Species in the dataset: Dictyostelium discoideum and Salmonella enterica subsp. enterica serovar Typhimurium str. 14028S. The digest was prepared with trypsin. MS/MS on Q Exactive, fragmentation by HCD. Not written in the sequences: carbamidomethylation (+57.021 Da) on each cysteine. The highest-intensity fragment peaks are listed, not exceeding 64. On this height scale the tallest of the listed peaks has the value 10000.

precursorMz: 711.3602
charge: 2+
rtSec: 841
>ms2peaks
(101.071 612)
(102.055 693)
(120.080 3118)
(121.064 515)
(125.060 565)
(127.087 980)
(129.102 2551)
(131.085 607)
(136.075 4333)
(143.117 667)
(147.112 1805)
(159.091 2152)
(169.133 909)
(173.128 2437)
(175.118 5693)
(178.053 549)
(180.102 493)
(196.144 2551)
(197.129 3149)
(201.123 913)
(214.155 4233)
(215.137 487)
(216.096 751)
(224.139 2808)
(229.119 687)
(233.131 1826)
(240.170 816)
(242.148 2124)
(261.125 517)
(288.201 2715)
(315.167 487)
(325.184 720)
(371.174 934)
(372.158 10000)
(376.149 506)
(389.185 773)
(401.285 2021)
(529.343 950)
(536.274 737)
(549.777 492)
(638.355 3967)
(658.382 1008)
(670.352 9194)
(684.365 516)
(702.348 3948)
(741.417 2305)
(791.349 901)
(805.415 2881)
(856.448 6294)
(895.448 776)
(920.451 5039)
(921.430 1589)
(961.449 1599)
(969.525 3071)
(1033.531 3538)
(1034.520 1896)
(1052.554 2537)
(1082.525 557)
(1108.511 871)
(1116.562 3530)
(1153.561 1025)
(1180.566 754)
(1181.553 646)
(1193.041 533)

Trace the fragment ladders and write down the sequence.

From precursor m/z 711.3602 and charge 2+, the neutral mass comes to 1420.706 Da.

y series, C-terminal residue first, counted from water plus a proton (19.018):
y1 175.118: +156.100 = R
y2 288.201: +113.083 = L/I
y3 401.285: +113.084 = L/I
y4 529.343: +128.058 = Q
y5 658.382: +129.039 = E
y6 805.415: +147.033 = M(+15.99)
y7 920.451: +115.036 = D
y8 1033.531: +113.080 = L/I
y9 1180.566: +147.035 = M(+15.99)
Going from the last y ion to the whole peptide (MH+): 241.15 = a gap that could be L/I + Q

The b series is read from the N-terminus and starts from a proton (1.007):
b2 242.148: +241.141 = a gap that could be L/I + Q
b3 389.185: +147.037 = M(+15.99)

Partial sequence: <241.141>M[+15.9949]LDM[+15.9949]EQLLR. L = Leu or Ile.

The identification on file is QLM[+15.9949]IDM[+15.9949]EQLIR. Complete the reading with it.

QL accounts for the 241.141 gap (calc. 241.143).
The peptide's calculated mass is 1420.705 Da.

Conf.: 0.99
Ion assignments:
* 372.158 = b3-NH3
* 856.448 = y7-CH4SO
* 175.118 = y1
* 920.451 = y7
* 214.155 = a2
* 702.348 = precursor-H2O++
* 1033.531 = y8
* 1116.562 = y9-CH4SO
* 805.415 = y6
* 224.139 = b2-H2O
* 288.201 = y2
* 741.417 = y6-CH4SO
* 242.148 = b2
* 401.285 = y3
* 658.382 = y5
* 529.343 = y4
* 371.174 = b3-H2O
* 389.185 = b3
* 1180.566 = y9
* 325.184 = b3-CH4SO
* 102.055 = immonium E
* 101.071 = a1